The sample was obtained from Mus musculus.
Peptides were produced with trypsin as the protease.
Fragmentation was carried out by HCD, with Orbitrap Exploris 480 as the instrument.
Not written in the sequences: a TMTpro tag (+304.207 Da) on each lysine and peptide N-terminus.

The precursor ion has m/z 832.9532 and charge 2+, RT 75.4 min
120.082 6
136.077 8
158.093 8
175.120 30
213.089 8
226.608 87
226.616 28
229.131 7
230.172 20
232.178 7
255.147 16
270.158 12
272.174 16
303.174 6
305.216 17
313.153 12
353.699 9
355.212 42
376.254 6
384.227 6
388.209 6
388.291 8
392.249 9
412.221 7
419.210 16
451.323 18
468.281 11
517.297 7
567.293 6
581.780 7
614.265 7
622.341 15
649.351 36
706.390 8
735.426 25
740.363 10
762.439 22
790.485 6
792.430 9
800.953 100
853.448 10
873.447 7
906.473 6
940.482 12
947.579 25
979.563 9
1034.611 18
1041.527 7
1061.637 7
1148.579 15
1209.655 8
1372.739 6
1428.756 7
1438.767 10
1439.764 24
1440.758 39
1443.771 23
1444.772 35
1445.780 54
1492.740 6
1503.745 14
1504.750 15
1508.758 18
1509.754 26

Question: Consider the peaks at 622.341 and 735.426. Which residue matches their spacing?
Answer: Difference 113.085, in line with leucine or isoleucine (L/I) (residue mass 113.084).

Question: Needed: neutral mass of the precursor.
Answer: 1663.892 Da, calculated as (m/z − 1.00728) × 2.

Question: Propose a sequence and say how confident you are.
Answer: STELVLSPDM[+15.9949]PR, near certain

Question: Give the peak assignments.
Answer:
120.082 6 unassigned
136.077 8 unassigned
158.093 8 y1-NH3
175.120 30 y1
213.089 8 unassigned
226.608 87 unassigned
226.616 28 unassigned
229.131 7 unassigned
230.172 20 unassigned
232.178 7 unassigned
255.147 16 y2-NH3
270.158 12 unassigned
272.174 16 y2
303.174 6 unassigned
305.216 17 cleaved tag
313.153 12 unassigned
353.699 9 unassigned
355.212 42 y3-CH4SO
376.254 6 unassigned
384.227 6 unassigned
388.209 6 unassigned
388.291 8 unassigned
392.249 9 b1
412.221 7 unassigned
419.210 16 y3
451.323 18 unassigned
468.281 11 unassigned
517.297 7 unassigned
567.293 6 y5-CH4SO
581.780 7 unassigned
614.265 7 y5-NH3
622.341 15 b3
649.351 36 unassigned
706.390 8 unassigned
735.426 25 b4
740.363 10 unassigned
762.439 22 unassigned
790.485 6 unassigned
792.430 9 unassigned
800.953 100 prec-CH4SO(2+)
853.448 10 unassigned
873.447 7 unassigned
906.473 6 unassigned
940.482 12 unassigned
947.579 25 b6
979.563 9 y9-CH4SO
1034.611 18 b7
1041.527 7 unassigned
1061.637 7 unassigned
1148.579 15 unassigned
1209.655 8 y11-CH4SO
1372.739 6 unassigned
1428.756 7 unassigned
1438.767 10 unassigned
1439.764 24 unassigned
1440.758 39 unassigned
1443.771 23 unassigned
1444.772 35 unassigned
1445.780 54 unassigned
1492.740 6 unassigned
1503.745 14 unassigned
1504.750 15 unassigned
1508.758 18 unassigned
1509.754 26 unassigned

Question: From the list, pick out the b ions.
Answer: b1, b3, b4, b6 and b7.